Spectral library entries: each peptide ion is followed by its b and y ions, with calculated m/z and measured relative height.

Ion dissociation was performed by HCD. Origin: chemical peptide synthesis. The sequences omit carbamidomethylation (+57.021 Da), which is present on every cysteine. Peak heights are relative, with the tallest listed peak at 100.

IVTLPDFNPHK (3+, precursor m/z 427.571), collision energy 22
147.113 1 y1+
213.160 15 b2+
248.137 1 y4++
284.172 1 y2+
314.207 2 b3+
321.672 4 y5++
381.224 4 y3+
427.292 1 b4+
427.711 100 y7++
484.253 9 y8++
495.267 1 y4+
534.777 19 y9++
584.311 10 y10++
639.371 1 b6+
642.336 3 y5+
757.363 3 y6+
854.416 44 y7+
967.500 1 y8+

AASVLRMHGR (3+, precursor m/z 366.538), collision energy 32
143.081 21 b2+
175.119 39 y1+
185.103 2 y3++
230.114 2 b3+
232.140 8 y2+
328.674 4 y5++
329.182 2 b4+
369.199 12 y3+
385.216 20 y6++
434.750 19 y7++
478.266 100 y8++
500.240 18 y4+
513.785 45 y9++

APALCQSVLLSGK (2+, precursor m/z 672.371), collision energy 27
147.113 4 y1+
169.097 28 b2+
204.134 14 y2+
240.134 36 b3+
291.166 40 y3+
353.218 22 b4+
404.250 19 y4+
496.266 8 y9++
513.249 9 b5+
517.334 14 y5+
552.808 8 y10++
588.326 4 y11++
616.403 7 y6+
636.853 100 y12++
641.308 7 b6+
703.435 22 y7+
728.340 3 b7+
827.408 6 b8+
831.493 23 y8+
940.492 10 b9+
991.524 76 y9+
1053.576 7 b10+
1104.608 35 y10+
1140.608 4 b11+
1175.645 33 y11+

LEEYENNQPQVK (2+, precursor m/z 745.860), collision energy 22
147.113 21 y1+
243.134 44 b2+
246.181 10 y2+
372.177 27 b3+
374.240 2 y3+
471.293 100 y4+
535.240 10 b4+
560.275 4 y9++
599.351 12 y5+
624.796 27 y10++
664.282 10 b5+
689.318 8 y11++
713.394 13 y6+
778.325 7 b6+
827.437 35 y7+
892.368 7 b7+
956.480 36 y8+
1020.427 32 b8+
1119.543 33 y9+
1248.585 32 y10+
1344.607 13 b11+